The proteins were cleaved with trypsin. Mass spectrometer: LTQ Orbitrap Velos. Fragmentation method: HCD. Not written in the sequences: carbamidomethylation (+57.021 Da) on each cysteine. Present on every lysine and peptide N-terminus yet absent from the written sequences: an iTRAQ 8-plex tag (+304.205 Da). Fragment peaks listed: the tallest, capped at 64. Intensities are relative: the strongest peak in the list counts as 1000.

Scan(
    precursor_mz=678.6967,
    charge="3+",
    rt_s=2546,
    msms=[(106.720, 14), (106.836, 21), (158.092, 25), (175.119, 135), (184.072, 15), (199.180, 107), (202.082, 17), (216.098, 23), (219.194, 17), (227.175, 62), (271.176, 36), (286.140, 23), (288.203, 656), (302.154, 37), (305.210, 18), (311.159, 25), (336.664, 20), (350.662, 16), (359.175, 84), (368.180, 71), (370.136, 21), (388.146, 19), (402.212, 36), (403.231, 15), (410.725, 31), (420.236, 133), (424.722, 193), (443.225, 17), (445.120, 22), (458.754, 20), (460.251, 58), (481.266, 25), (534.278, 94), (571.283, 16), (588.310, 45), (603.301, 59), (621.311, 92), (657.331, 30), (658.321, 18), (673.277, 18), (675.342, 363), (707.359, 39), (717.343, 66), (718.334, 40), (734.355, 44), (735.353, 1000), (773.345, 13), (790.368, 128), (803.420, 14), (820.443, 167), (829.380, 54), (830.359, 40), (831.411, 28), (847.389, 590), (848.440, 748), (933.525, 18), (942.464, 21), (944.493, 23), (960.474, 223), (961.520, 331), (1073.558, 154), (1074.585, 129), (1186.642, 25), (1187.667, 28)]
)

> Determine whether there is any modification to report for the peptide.
Negative.

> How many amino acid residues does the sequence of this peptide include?
It has 16 residues.

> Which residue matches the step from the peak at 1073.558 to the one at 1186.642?
Spacing 113.084 -> leucine or isoleucine (L/I), residue mass 113.084.

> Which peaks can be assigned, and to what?
735.353: b4, 848.440: b5, 288.203: y2, 847.389: y8, 675.342: y6, 961.520: b6, 960.474: y9, 820.443: a5, 1073.558: y10, 175.119: y1, 420.236: b1, 790.368: y7, 199.180: internal II-CO, 534.278: b2, 621.311: b3, 717.343: b4-H2O, 227.175: internal II, 603.301: b3-H2O, 460.251: y4, 829.380: y8-H2O, 588.310: y5, 718.334: b4-NH3, 830.359: y8-NH3, 707.359: a4, 271.176: y2-NH3, 657.331: y6-H2O, 831.411: b5-NH3, 1186.642: y11, 158.092: y1-NH3, 944.493: b6-NH3, 286.140: internal LGD, 216.098: internal SQ, 942.464: y9-H2O, 388.146: internal GDSQ, 658.321: y6-NH3, 933.525: a6, 305.210: cleaved tag, 443.225: y4-NH3, 202.082: internal NS, 571.283: y5-NH3, 403.231: y3, 184.072: internal NS-H2O, 773.345: y7-NH3

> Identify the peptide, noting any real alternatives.
DNSNIILLGDSQGDLR
Certainty: secure, 99%
Other contenders: n/a